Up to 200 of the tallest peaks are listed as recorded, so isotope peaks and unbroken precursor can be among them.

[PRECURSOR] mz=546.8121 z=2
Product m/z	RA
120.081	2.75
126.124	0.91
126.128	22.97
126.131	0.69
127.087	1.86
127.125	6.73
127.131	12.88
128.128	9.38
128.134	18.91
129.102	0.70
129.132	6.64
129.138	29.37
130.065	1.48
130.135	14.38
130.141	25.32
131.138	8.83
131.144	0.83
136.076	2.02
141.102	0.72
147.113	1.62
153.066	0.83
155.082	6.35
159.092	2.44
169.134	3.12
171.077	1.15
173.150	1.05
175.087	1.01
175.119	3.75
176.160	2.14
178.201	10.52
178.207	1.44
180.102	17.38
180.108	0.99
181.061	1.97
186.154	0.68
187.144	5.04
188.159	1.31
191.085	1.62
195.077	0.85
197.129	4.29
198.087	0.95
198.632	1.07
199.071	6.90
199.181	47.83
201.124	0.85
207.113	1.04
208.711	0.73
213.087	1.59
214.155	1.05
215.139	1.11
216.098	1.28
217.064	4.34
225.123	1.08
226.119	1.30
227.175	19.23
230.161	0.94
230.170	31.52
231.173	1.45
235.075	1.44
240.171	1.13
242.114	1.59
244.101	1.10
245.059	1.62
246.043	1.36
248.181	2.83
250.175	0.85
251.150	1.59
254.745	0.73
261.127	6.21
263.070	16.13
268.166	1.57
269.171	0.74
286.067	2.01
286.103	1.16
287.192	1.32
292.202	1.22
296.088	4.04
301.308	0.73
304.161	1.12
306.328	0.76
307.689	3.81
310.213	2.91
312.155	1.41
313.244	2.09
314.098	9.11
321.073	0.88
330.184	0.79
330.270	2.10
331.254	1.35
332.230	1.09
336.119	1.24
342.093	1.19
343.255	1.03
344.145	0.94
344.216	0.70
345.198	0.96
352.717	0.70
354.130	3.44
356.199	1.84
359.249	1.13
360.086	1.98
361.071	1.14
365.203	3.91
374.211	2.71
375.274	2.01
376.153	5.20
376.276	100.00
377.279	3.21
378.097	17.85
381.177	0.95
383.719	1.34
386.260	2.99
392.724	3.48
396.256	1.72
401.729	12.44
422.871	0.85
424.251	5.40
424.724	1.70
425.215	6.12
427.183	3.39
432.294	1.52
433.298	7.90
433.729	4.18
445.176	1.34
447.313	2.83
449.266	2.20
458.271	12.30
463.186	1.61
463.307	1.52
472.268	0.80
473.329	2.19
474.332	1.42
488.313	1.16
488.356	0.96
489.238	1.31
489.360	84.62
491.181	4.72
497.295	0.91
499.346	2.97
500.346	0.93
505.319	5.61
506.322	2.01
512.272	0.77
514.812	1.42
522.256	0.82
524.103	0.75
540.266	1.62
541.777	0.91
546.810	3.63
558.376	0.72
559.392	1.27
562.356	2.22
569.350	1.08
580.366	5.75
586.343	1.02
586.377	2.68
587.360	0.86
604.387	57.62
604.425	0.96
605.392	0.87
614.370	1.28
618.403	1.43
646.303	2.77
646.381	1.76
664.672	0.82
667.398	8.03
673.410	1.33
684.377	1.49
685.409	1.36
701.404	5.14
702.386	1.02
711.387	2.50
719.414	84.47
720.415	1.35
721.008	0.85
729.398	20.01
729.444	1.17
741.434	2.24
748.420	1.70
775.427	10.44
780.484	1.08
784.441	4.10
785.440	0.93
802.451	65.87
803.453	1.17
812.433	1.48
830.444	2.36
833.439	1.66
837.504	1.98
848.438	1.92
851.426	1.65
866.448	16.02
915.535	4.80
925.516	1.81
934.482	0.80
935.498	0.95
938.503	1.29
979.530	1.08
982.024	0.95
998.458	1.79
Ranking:
* LLM[Oxidation]DDLK[TMT6plex]	near certain
Chemical formula: C45[13C]4H86N9[15N]O15S
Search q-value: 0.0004
From protein: Long-chain-fatty-acid--CoA ligase 1 (Acsl1, P41216)
Observed mass: 1091.610 Da
Ions assigned: 376.276 (y1); 489.360 (y2); 719.414 (y4); 802.451 (y5-CH4SO); 604.387 (y3); 199.181 (a2); 230.170 (whole tag); 129.138 (reporter); 130.141 (reporter); 126.128 (reporter); 227.175 (b2); 128.134 (reporter); 378.097 (M[Oxidation]DD internal); 263.070 (M[Oxidation]D internal); 866.448 (y5); 130.135 (reporter); 127.131 (reporter); 401.729 (y5-CH4SO 2+); 128.128 (reporter); 131.138 (reporter); 127.125 (reporter); 129.132 (reporter); 261.127 (LM[Oxidation] internal); 425.215 (y5-NH3 2+); 376.153 (LM[Oxidation]D internal); 701.404 (y4-H2O); 915.535 (y6-CH4SO); 491.181 (LM[Oxidation]DD internal); 433.729 (y5 2+); 546.810 (precursor 2+); 377.279 (y1 13C); 310.213 (b3-CH4SO); 374.211 (b3); 586.377 (y3-H2O); 848.438 (y5-H2O); 356.199 (b3-H2O); 424.724 (y5-H2O 2+); 540.266 (b5-CH4SO); 231.173 (whole tag 13C); 235.075 (M[Oxidation]D-CO internal); 514.812 (precursor-CH4SO 2+); 720.415 (y4 13C); 489.238 (b4); 803.453 (y5-CH4SO 13C); 359.249 (y1-NH3); 979.530 (y6); 702.386 (y4-NH3); 344.145 (DDL internal); 126.124 (reporter); 605.392 (y3 13C); 587.360 (y3-NH3); 131.144 (reporter); 126.131 (reporter)

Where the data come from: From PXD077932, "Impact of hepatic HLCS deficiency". Source species: Mus musculus. Experimental condition: run type: fraction series; material: liver; genotype: Hlcs floxed; time: 24 h fasted; tmt mix: eGFP-injected control and iCre-injected Hlcs liver knockout; fraction: 13. Proteins were cut into peptides with trypsin. How were the spectra acquired? On Orbitrap Fusion Lumos, using HCD.